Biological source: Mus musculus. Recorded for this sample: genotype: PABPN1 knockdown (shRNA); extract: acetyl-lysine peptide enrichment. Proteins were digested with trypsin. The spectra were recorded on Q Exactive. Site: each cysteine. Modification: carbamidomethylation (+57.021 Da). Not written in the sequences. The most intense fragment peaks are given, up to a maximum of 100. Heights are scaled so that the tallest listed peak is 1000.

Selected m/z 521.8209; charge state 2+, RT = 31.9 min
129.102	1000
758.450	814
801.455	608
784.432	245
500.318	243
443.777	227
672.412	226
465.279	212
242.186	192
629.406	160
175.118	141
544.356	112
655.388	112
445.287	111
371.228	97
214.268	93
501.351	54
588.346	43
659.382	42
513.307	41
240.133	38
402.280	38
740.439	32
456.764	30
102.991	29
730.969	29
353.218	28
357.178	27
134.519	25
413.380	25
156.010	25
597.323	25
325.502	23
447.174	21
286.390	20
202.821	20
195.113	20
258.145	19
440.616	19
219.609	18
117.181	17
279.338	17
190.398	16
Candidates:
- LKEQVVK[+43.0058]R, 0.85
Modifications: carbamylation on K7
Elemental formula: C45H83N15O13
Calculated monoisotopic mass: 1041.6295 Da
Explained intensity: 42%
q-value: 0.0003
Taxon: Mus musculus
Observed mass: 1041.627 Da
Order taken from the database: V6-K7
Fragment annotation:
175.118,y1
445.287,y3
544.356,y4
672.412,y5
801.455,y6
465.279,y7²⁺
242.186,b2
371.228,b3
655.388,y5-NH3
784.432,y6-NH3
456.764,y7-NH3²⁺
353.218,b3-H2O
513.307,precursor-NH3²⁺
240.133,KE-H2O internal
258.145,KE internal
357.178,EQV internal